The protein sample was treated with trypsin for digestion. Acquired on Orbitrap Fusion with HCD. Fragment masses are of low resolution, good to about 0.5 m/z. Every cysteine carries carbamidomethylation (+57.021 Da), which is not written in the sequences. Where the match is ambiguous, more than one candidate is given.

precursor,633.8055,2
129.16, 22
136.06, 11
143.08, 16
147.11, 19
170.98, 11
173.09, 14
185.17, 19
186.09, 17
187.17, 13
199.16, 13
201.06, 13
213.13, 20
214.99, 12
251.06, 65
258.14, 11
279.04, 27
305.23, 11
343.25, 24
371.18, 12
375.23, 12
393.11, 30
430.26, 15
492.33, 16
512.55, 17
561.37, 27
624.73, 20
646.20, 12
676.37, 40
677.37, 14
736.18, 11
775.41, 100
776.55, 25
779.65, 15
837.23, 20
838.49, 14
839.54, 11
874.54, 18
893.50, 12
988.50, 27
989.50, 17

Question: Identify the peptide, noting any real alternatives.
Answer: DYNVVDMSPVK
ID confidence: 0.99

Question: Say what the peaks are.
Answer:
147.11  y1
343.25  y3
430.26  y4
561.37  y5
676.37  y6
775.41  y7
874.54  y8
988.50  y9
279.04  b2
393.11  b3
492.33  b4
837.23  b7
129.16  y1-18
375.23  b3-18
251.06  a2
624.73  prec-18(2+)
136.06  Imm-Y
677.37  y6 iso1
776.55  y7 iso1
989.50  y9 iso1

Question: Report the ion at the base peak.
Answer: The annotation at m/z 775.41 is y7, which stands for the last 7 residues (VDMSPVK), charge 1+.

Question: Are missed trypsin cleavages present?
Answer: No.

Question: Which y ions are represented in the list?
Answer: y1, y3, y4, y5, y6, y7, y8 and y9.